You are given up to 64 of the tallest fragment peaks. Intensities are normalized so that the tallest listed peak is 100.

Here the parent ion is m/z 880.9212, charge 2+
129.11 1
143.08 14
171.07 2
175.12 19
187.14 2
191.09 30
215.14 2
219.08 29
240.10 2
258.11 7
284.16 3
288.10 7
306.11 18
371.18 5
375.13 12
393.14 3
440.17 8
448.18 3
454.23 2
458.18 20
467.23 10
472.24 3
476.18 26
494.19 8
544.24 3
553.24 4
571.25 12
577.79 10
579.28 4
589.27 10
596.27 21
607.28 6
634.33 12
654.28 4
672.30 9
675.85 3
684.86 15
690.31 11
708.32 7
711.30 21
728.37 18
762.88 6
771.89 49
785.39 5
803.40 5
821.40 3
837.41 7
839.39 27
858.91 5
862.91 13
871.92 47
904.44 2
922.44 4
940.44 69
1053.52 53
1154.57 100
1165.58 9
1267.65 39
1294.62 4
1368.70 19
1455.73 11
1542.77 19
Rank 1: SMSSTLTLTKDEYER (0.99)
Mods: none; Formula: C73H121N19O29S; Calculated monoisotopic mass: 1759.8298 Da; Precursor error: -1.1 ppm; Explained intensity: 86%; Cleavages seen: 13 of 14; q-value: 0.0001; Precursor neutral mass: 1759.828 Da
Interpreted peaks:
  1154.57 y9
  940.44 y7
  1053.52 y8
  771.89 y13^2
  871.92 p-18^2
  1267.65 y10
  191.09 a2
  219.08 b2
  839.39 y6
  476.18 b5-18
  596.27 y4
  711.30 y5
  175.12 y1
  1368.70 y11
  1542.77 y13
  306.11 b3
  728.37 y12^2
  684.86 y11^2
  375.13 b4-18
  634.33 y10^2
  690.31 b7-18
  1455.73 y12
  467.23 y3
  589.27 b6-18
  577.79 y9^2
  1165.58 b11
  494.19 b5
  708.32 b7
  288.10 b3-18
  837.41 y14^2
  762.88 y13-18^2
  607.28 b6
  803.40 b8-18
  579.28 a6
  1294.62 b12
  675.85 y11-18^2
  393.14 b4
  821.40 b8
  904.44 b9-18
  215.14 internal TL
  187.14 internal TL-28

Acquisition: Digestion protease: trypsin. Note that the instrument was LTQ Orbitrap Elite.